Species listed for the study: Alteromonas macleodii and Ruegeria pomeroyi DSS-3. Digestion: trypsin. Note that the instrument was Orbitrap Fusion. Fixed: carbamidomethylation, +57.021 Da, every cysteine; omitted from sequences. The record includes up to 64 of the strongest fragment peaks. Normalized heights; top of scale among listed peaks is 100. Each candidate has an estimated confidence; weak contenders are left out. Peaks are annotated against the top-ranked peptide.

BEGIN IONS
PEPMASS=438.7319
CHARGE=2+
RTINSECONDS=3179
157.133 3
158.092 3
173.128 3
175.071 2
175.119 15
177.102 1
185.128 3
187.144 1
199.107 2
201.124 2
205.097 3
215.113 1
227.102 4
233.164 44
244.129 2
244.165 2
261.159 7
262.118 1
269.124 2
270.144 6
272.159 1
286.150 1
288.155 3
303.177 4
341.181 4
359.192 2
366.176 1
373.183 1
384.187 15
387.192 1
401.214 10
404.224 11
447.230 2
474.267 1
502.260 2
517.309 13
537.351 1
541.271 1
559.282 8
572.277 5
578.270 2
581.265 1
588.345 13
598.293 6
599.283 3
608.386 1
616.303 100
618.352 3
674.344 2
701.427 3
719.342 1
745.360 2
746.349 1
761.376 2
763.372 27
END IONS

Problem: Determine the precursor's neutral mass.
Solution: Using (m/z − 1.00728) × 2, the mass is 875.449 Da.

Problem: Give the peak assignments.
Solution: 616.303 is y6+, 233.164 is a2+, 763.372 is y7+, 175.119 is y1+, 384.187 is y3-NH3+, 401.214 is y3+, 559.282 is y5+, 261.159 is b2+, 598.293 is y6-H2O+, 227.102 is int PE, 599.283 is y6-NH3+, 158.092 is y1-NH3+, 205.097 is int FG, 502.260 is y4+, 745.360 is y7-H2O+, 199.107 is int TP, 286.150 is y2-H2O+, 177.102 is int FG-CO, 373.183 is y7-H2O++, 746.349 is y7-NH3+, 541.271 is y5-H2O+, 262.118 is int FGG

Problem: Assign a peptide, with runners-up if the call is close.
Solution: LFGGTPER
Reliability: 99%
Further peaks fit a co-eluting peptide: LSAEGLER [z=2] - 201.124 is b2+, 272.159 is b3+, 474.267 is y4+, 674.344 is y6+, 761.376 is y7+